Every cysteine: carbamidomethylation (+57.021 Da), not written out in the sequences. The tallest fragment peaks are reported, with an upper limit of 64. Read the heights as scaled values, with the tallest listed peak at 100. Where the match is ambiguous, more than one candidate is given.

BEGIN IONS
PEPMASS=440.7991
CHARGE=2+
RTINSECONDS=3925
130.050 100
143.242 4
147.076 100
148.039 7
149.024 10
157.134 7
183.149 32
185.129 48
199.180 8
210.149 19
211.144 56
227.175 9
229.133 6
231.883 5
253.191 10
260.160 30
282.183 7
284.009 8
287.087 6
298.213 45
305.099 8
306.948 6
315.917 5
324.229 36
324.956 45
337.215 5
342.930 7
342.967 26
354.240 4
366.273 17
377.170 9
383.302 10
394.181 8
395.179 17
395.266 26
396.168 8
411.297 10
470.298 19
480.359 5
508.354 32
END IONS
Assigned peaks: 147.076 -> y1; 260.160 -> y2; 470.298 -> y4; 185.129 -> b2; 298.213 -> b3; 411.297 -> b4; 508.354 -> b5; 130.050 -> y1-NH3; 157.134 -> a2; 383.302 -> a4; 480.359 -> a5; 183.149 -> int. LP-CO; 199.180 -> int. LL-CO; 211.144 -> int. LP; 227.175 -> int. LL; 324.229 -> int. LLP; 395.266 -> int. ALLP
Peptide call: IALLPLLQ [98%]
Share of listed intensity explained: 70%
Bond coverage: 6 of 7
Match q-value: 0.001
Precursor neutral mass: 879.584 Da
Specificity: one end was not made by the enzyme
Order not shown by the fragments: I1-A2

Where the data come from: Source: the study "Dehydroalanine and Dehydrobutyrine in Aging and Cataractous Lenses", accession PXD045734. Material from Homo sapiens was analysed. Sample conditions: material: lens fiber cells; extract: urea-insoluble fraction; lens region: outer nucleus. Peptides were produced with trypsin as the protease. Acquired on Q Exactive with HCD.